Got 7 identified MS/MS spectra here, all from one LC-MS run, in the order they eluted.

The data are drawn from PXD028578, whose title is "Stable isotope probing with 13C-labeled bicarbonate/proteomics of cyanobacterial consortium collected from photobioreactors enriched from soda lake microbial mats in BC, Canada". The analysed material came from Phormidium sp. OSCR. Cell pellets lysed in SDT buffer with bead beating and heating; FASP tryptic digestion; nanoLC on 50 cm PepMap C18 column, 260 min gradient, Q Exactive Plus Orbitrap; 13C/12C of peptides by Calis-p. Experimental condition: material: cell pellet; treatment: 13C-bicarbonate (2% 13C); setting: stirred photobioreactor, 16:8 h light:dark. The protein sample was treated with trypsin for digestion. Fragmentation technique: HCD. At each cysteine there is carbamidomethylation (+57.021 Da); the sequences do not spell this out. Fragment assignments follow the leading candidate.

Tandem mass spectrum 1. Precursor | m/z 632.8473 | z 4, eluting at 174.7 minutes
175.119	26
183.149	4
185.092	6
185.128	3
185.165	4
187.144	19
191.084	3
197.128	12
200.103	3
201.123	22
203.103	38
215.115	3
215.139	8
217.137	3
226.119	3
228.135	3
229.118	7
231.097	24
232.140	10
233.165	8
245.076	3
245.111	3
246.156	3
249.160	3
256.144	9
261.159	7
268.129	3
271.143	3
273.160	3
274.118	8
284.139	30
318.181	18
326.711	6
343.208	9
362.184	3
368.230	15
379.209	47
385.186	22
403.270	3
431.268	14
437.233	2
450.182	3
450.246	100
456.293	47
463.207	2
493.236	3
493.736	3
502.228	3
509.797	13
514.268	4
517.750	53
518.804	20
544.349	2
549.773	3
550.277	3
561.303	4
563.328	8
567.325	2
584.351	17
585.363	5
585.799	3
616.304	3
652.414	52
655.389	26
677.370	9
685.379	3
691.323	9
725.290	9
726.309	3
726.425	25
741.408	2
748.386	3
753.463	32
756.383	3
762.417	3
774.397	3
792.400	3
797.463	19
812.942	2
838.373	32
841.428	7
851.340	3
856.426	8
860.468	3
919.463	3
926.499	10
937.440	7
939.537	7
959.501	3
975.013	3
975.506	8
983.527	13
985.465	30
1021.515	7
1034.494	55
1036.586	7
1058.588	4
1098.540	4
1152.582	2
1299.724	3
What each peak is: 450.246 [y4]; 379.209 [y3]; 175.119 [y1]; 318.181 [b3]; 431.268 [b4]; 983.527 [b18 2+]; 926.499 [b17 2+]; 232.140 [y2]; 677.370 [y6]; 563.328 [y5]; 1058.588 [b10]; 762.417 [b14 2+]; 975.013 [b18-NH3 2+]; 774.397 [y7-NH3]; 403.270 [a4]; 1299.724 [b12]; 362.184 [y3-NH3]; 860.468 [b16-H2O 2+]; 215.115 [y2-NH3]; 544.349 [b5]; 812.942 [b15 2+]
Ranking:
* GLFLIDKDGVIQHSTINNLAFGR - 99%
Chemical formula: C114H182N32O33 | Calculated mass: 2527.3547 Da

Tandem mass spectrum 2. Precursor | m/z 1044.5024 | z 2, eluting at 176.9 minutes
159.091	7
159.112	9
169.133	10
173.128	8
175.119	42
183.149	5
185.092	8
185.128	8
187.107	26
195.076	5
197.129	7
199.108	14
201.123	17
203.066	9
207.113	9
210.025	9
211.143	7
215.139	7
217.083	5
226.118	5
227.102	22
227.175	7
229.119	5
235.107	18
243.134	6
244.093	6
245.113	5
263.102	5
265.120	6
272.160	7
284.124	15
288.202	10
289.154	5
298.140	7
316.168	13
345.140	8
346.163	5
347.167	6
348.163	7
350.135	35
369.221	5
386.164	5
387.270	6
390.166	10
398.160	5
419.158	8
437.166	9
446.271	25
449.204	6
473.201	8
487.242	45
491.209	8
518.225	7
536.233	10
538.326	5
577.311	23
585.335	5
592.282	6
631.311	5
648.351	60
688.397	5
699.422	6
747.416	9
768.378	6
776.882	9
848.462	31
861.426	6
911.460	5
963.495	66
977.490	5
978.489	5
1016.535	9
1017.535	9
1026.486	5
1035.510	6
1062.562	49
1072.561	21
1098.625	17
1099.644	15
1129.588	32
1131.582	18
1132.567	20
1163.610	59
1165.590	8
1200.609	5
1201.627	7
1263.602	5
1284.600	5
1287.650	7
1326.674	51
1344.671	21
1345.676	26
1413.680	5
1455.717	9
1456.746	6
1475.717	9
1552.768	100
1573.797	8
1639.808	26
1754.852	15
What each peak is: 1552.768 [y14]; 963.495 [y9]; 648.351 [y6]; 1163.610 [y11]; 1326.674 [y12]; 1062.562 [y10]; 175.119 [y1]; 350.135 [int(SFD)]; 848.462 [y8]; 187.107 [b2]; 1639.808 [y15]; 446.271 [y4]; 577.311 [y5]; 227.102 [int(PE)]; 235.107 [int(SF)]; 201.123 [int(TV)]; 1754.852 [y16]; 199.108 [int(PE-CO)]; 316.168 [b3-H2O]; 288.202 [y2]; 536.233 [b5]; 390.166 [int(PEY)]; 159.112 [a2]; 747.416 [y7]; 203.066 [int(DS)]; 207.113 [int(SF-CO)]; 1455.717 [y13]; 437.166 [int(SFDS)]; 776.882 [y14 2+]; 173.128 [int(TV-CO)]; 185.092 [int(SP)]; 518.225 [b5-H2O]; 197.129 [int(TL-H2O)]; 272.160 [int(TVA)]; 215.139 [int(TL)]; 449.204 [b4]; 265.120 [int(YT)]; 1035.510 [precursor-H2O 2+]; 768.378 [y14-NH3 2+]; 263.102 [int(FD)]; 217.083 [int(DT)]
Ranking:
* VSFDSPEYTVDTVAMGTLR - 99%
Chemical formula: C91H142N22O32S | Calculated mass: 2086.9881 Da

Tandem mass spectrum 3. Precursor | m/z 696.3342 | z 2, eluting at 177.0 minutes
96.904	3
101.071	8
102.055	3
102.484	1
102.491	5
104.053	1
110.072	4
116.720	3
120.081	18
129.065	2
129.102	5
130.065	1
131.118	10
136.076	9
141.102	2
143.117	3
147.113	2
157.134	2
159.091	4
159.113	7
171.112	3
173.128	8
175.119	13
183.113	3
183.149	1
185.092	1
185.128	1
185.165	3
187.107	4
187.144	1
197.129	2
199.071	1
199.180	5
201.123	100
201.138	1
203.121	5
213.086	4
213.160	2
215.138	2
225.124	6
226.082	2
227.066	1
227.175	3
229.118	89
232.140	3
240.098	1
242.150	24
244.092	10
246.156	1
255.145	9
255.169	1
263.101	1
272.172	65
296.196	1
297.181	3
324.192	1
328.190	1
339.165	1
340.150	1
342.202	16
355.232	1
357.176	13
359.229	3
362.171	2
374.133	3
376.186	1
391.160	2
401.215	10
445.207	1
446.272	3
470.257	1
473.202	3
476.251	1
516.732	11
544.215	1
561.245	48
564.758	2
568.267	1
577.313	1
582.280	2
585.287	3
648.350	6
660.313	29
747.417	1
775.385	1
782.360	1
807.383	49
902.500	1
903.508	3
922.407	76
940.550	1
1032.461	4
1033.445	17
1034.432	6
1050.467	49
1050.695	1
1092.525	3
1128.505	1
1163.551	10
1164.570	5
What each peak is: 201.123 [a2]; 229.118 [b2]; 922.407 [y7]; 272.172 [y2]; 807.383 [y6]; 1050.467 [y8]; 561.245 [y4]; 660.313 [y5]; 242.150 [int(LQ)]; 120.081 [immonium F]; 1033.445 [y8-NH3]; 342.202 [b3]; 175.119 [y1]; 357.176 [int(LQD)]; 516.732 [y8-H2O 2+]; 401.215 [y3]; 244.092 [int(QD)]; 1163.551 [y9]; 255.145 [y2-NH3]; 101.071 [immonium Q]; 199.180 [int(LL-CO)]; 1032.461 [y8-H2O]; 102.055 [immonium E]; 585.287 [b5]; 227.175 [int(LL)]; 362.171 [int(DFV)]; 391.160 [int(QDF)]; 582.280 [y9 2+]; 470.257 [b4]; 263.101 [int(DF)]; 568.267 [b5-NH3]; 324.192 [b3-H2O]; 544.215 [y4-NH3]; 355.232 [int(LLQ)]
Ranking:
* DLLQDFVCEPR - 99%
Chemical formula: C60H94N16O20S | Calculated mass: 1390.6551 Da

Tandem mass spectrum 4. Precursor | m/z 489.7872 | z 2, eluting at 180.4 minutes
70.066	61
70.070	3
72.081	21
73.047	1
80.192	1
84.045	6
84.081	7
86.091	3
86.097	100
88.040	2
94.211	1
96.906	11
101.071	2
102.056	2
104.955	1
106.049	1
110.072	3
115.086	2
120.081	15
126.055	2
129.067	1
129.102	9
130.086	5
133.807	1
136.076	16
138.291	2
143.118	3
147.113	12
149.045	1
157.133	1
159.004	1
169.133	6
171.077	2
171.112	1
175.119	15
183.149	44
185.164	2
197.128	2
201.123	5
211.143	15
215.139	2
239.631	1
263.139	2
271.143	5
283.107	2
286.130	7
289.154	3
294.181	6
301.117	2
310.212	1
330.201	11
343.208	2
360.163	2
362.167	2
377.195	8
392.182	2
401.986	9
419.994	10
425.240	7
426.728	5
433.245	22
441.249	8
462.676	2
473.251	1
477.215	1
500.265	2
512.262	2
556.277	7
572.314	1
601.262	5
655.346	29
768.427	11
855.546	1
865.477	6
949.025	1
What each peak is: 86.097 [immonium L/I]; 70.066 [immonium P]; 183.149 [a2]; 655.346 [y5]; 433.245 [y7 2+]; 72.081 [immonium V]; 120.081 [immonium F]; 211.143 [b2]; 147.113 [y1]; 768.427 [y6]; 129.102 [y1-H2O]; 441.249 [y3]; 556.277 [y4]; 425.240 [int(PIVD)]; 84.081 [immonium K-NH3]; 294.181 [y2]; 865.477 [y7]; 130.086 [y1-NH3]; 88.040 [immonium D]; 310.212 [int(PIV)]
Ranking:
* IPIVDFFK - 99%
Chemical formula: C50H75N9O11 | Calculated mass: 977.5586 Da

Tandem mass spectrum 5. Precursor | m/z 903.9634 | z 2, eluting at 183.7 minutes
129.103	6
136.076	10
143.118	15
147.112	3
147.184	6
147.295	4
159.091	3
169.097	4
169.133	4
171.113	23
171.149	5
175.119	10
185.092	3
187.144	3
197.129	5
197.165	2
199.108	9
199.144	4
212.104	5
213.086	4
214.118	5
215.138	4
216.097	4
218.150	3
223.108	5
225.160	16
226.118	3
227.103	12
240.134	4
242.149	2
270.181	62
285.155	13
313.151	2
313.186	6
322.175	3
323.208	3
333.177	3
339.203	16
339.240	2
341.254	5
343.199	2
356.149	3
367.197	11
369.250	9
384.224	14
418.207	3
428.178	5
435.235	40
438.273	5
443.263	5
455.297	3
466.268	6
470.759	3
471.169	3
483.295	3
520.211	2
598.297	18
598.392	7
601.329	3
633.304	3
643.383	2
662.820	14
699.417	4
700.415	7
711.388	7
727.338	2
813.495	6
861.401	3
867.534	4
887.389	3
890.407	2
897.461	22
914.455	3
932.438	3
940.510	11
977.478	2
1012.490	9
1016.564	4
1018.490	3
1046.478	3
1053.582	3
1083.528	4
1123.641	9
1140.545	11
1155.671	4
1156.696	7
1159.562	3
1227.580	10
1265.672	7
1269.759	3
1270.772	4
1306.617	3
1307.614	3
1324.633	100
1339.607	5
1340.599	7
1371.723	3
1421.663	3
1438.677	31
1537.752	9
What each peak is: 1324.633 [y11]; 270.181 [b3]; 435.235 [y3]; 1438.677 [y12]; 171.113 [b2]; 897.461 [y6]; 598.297 [y4]; 143.118 [a2]; 662.820 [y11 2+]; 1140.545 [y9]; 136.076 [immonium Y]; 175.119 [y1]; 1227.580 [y10]; 1537.752 [y13]; 369.250 [b4]; 1012.490 [y7]; 711.388 [y5]; 313.186 [int(VVN)]; 466.268 [b5-NH3]; 341.254 [a4]; 171.149 [int(VV-CO)]; 214.118 [int(VN)]; 428.178 [int(PSGAD)]; 212.104 [int(NP)]; 1083.528 [y8]; 216.097 [int(SGA)]; 199.144 [int(VV)]; 418.207 [y3-NH3]; 185.092 [int(PS)]; 159.091 [immonium W]; 1307.614 [y11-NH3]; 455.297 [a5]; 1306.617 [y11-H2O]; 483.295 [b5]; 313.151 [int(PSGA)]
Ranking:
* GLVVNPSGADWLYPYR - 99%
Chemical formula: C85H123N21O23 | Calculated mass: 1805.9101 Da

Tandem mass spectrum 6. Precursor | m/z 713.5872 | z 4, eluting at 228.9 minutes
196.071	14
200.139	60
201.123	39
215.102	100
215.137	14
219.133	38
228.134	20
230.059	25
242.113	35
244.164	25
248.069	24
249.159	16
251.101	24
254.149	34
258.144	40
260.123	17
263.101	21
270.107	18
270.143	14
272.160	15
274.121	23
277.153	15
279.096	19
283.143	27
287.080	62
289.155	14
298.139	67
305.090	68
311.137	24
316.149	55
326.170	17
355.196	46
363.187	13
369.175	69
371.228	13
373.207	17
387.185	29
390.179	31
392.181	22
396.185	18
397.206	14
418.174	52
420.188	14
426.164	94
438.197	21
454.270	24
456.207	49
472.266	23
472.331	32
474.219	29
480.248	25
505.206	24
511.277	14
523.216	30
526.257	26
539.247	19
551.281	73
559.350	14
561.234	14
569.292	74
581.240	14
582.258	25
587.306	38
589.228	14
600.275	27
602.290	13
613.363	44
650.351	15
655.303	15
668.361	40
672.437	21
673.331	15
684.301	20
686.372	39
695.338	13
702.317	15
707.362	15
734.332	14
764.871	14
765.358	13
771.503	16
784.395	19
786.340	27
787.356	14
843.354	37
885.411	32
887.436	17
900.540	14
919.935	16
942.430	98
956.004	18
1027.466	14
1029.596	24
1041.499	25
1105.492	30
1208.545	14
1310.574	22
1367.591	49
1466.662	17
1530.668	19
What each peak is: 215.102 [b2]; 426.164 [int(YFD)]; 569.292 [b6-H2O]; 369.175 [b4-H2O]; 305.090 [int(CSG)]; 298.139 [b3-H2O]; 287.080 [int(CSG-H2O)]; 316.149 [b3]; 418.174 [int(ICSG)]; 456.207 [b5-H2O]; 668.361 [b7-H2O]; 258.144 [y3-H2O]; 686.372 [b7]; 201.123 [y2-H2O]; 587.306 [b6]; 219.133 [y2]; 242.113 [int(TAS-H2O)]; 254.149 [int(VGP)]; 523.216 [y5]; 387.185 [b4]; 474.219 [b5]; 505.206 [y5-H2O]; 392.181 [int(DYI)]; 539.247 [int(FDYI)]; 270.107 [int(GPD)]; 373.207 [int(TASL)]; 260.123 [int(TAS)]; 272.160 [int(VTA)]; 764.871 [b16 2+]; 589.228 [int(YFDY)]; 363.187 [y4]; 371.228 [int(ASLV)]
Ranking:
* DVTASLVGPDAGKEMGVYFDYICSGLS - 90%
Chemical formula: C125H191N29O43S2 | Calculated mass: 2850.3092 Da

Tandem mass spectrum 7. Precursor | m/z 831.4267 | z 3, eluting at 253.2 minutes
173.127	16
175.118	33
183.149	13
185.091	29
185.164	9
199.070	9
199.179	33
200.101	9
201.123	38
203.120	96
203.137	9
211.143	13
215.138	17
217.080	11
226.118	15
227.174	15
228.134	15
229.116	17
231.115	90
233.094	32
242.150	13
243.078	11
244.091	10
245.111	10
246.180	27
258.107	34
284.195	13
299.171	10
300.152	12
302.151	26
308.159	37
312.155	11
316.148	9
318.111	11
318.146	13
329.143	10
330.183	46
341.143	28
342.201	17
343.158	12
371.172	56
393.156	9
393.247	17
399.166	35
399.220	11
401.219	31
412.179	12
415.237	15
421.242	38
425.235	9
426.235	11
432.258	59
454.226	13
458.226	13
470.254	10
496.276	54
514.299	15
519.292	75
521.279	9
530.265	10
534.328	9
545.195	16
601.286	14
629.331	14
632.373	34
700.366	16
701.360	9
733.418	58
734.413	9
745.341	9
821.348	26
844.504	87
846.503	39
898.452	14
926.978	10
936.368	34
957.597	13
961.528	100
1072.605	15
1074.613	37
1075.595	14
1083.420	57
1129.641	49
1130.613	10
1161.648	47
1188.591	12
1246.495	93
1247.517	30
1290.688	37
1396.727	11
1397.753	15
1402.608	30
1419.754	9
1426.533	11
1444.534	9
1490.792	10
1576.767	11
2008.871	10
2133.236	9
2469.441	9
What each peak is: 961.528 [y8]; 203.120 [a2]; 231.115 [b2]; 519.292 [y4]; 432.258 [y3]; 733.418 [y6]; 1161.648 [y10]; 330.183 [b3]; 846.503 [y7]; 1074.613 [y9]; 1290.688 [y11]; 632.373 [y5]; 401.219 [b4]; 246.180 [y2]; 302.151 [int(MVA)]; 342.201 [int(LDL)]; 700.366 [b7]; 415.237 [int(MVAL)]; 514.299 [b5]; 629.331 [b6]; 284.195 [int(VAL)]; 300.152 [int(ALD)]; 399.220 [int(VALD)]; 329.143 [int(AQE)]; 701.360 [y12-NH3 2+]; 316.148 [int(SLD)]
Ranking:
* VMVALDASESAQESLDLTLSWVK - 99%
Chemical formula: C109H178N26O38S | Calculated mass: 2491.2516 Da